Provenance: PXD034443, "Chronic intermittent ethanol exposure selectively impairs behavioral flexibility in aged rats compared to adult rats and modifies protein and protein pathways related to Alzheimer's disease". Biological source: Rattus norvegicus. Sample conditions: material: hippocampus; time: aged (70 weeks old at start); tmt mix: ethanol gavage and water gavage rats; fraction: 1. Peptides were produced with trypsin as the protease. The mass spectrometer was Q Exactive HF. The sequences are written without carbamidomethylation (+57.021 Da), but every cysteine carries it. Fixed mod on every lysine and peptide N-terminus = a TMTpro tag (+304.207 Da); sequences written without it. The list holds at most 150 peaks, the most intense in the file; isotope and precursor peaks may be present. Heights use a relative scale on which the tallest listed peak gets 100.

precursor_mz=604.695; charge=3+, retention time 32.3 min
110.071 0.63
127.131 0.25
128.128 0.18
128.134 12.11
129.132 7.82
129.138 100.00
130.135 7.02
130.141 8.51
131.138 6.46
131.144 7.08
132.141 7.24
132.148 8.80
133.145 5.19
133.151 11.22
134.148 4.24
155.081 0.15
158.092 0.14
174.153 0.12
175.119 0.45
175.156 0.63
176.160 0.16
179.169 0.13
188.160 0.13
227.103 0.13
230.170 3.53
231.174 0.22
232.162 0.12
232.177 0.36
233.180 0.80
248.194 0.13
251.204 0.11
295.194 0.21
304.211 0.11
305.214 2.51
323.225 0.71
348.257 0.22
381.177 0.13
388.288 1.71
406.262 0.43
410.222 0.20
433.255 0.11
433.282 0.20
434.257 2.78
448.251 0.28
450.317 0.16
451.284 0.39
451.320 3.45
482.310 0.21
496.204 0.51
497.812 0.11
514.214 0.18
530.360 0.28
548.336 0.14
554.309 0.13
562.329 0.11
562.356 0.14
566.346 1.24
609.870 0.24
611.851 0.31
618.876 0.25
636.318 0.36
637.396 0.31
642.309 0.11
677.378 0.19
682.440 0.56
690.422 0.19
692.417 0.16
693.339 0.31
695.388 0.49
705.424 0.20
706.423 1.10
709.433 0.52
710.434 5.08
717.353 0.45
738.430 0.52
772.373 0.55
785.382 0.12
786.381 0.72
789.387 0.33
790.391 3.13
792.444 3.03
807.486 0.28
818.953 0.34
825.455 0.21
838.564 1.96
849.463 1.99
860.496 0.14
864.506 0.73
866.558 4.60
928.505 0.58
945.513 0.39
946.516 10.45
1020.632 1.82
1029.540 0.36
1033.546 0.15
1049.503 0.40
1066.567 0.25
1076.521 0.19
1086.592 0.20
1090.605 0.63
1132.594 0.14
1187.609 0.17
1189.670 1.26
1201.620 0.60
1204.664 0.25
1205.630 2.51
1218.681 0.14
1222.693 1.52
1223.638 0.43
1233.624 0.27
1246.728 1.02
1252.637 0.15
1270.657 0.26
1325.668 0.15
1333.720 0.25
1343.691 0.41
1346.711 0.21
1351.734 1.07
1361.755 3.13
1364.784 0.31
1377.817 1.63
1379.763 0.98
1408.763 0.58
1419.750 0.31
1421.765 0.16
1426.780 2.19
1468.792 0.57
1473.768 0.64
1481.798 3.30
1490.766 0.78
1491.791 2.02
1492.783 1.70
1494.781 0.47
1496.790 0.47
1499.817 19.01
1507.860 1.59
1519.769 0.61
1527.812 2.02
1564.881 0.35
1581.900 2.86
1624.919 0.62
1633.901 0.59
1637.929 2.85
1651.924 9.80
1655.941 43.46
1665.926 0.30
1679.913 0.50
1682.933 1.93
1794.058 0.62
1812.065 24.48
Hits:
1) EKPGPEDK [0.99]
PTMs: only the fixed ones; Formula: C62[13C]21H137N13[15N]6O24; Monoisotopic mass: 1811.0610 Da; Explained intensity: 63%; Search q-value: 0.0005; Protein match: Folate receptor 1 (Adult), isoform CRA_b (Folr1, A6I6X2); Precursor neutral mass: 1811.063 Da
Assigned peaks:
129.138	reporter ion
1812.065	p
128.134	reporter ion
133.151	reporter ion
946.516	y6
132.148	reporter ion
130.141	reporter ion
129.132	reporter ion
132.141	reporter ion
131.144	reporter ion
130.135	reporter ion
131.138	reporter ion
133.145	reporter ion
866.558	b2
134.148	reporter ion
451.320	y1
1361.755	b7
792.444	y4
434.257	b1
305.214	cleaved tag
849.463	y5
838.564	a2
1020.632	b4
566.346	y2
1246.728	b6
928.505	y6-H2O
695.388	y3
406.262	a1
127.131	reporter ion
482.310	b3 2+
677.378	y3-H2O
128.128	reporter ion
548.336	y2-H2O